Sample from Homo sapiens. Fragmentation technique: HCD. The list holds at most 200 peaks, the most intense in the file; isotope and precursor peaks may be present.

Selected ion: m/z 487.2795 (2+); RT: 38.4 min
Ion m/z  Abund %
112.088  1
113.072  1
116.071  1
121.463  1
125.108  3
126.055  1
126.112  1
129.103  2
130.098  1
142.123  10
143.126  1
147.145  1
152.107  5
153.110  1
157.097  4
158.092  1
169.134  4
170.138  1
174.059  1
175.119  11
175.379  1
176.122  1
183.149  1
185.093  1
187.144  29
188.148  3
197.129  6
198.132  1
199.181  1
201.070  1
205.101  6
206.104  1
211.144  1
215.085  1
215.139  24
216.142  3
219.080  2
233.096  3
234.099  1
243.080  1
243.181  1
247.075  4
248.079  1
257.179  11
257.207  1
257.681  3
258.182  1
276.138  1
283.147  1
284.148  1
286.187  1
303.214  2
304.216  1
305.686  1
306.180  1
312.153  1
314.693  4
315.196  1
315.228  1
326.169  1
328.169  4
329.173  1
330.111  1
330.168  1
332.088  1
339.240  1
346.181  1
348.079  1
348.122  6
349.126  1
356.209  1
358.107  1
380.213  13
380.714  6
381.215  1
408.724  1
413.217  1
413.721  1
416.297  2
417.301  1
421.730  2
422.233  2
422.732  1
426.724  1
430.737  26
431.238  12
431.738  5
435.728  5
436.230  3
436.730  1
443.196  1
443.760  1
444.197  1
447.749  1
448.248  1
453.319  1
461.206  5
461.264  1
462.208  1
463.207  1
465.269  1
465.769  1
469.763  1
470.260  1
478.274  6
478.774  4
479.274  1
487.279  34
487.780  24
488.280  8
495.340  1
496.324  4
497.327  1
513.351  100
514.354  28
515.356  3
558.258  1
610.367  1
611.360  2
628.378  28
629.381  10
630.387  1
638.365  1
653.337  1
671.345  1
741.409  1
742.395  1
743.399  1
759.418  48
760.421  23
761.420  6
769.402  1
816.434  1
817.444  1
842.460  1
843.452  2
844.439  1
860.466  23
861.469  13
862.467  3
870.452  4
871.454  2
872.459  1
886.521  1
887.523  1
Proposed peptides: {"LTMDPIKR": "99%"}
Modifications: none
Chemical formula: C42H76N12O12S
Share of listed intensity explained: 90%
Backbone bonds with an ion: 7 of 7
Organism: Homo sapiens
Measured neutral mass: 972.544 Da
Order not shown by the fragments: none
Assigned peaks: imm(R-NH3) at 112.088; y1-NH3 at 158.092; y1 at 175.119; y1 13C at 176.122; internal PI-CO at 183.149; a2 at 187.144; a2 13C at 188.148; b2-H2O at 197.129; b2-H2O 13C at 198.132; internal TM-CO at 205.101; internal TM-CO 13C at 206.104; internal PI at 211.144; internal TM-H2O at 215.085; b2 at 215.139; b2 13C at 216.142; internal MD-CO at 219.080; internal TM at 233.096; internal TM 13C at 234.099; internal MD at 247.075; internal MD 13C at 248.079; y4 2+ at 257.179; y4 2+ 13C at 257.681; y4 2+ 13C2 at 258.182; y2-NH3 at 286.187; y2 at 303.214; y2 13C at 304.216; y5-H2O 2+ at 305.686; y5-NH3 2+ at 306.180; y5 2+ at 314.693; y5 2+ 13C at 315.196; internal DPI at 326.169; b3-H2O at 328.169; b3-H2O 13C at 329.173; internal TMD-H2O at 330.111; internal PIK at 339.240; b3 at 346.181; internal TMD at 348.122; internal TMD 13C at 349.126; y6 2+ at 380.213; y6 2+ 13C at 380.714; y6 2+ 13C2 at 381.215; y3 at 416.297; y3 13C at 417.301; y7-H2O 2+ at 421.730; y7-H2O 2+ 13C at 422.233; y7-H2O 2+ 13C2 at 422.732; y7 2+ at 430.737; y7 2+ 13C at 431.238; y7 2+ 13C2 at 431.738; b4-H2O at 443.196; b4-H2O 13C at 444.197; b4 at 461.206; b4 13C at 462.208; b4 13C2 at 463.207; precursor-H2O 2+ at 478.274; precursor-H2O 2+ 13C at 478.774; precursor-H2O 2+ 13C2 at 479.274; precursor 2+ at 487.279; precursor 2+ 13C at 487.780; precursor 2+ 13C2 at 488.280; y4-H2O at 495.340; y4-NH3 at 496.324; y4-NH3 13C at 497.327; y4 at 513.351; y4 13C at 514.354; y4 13C2 at 515.356; b5 at 558.258; y5-H2O at 610.367; y5 at 628.378; y5 13C at 629.381; y5 13C2 at 630.387; b6-H2O at 653.337; b6 at 671.345; y6-H2O at 741.409; y6-NH3 at 742.395; y6-NH3 13C at 743.399; y6 at 759.418; y6 13C at 760.421; y6 13C2 at 761.420; y7-H2O at 842.460; y7 at 860.466; y7 13C at 861.469; y7 13C2 at 862.467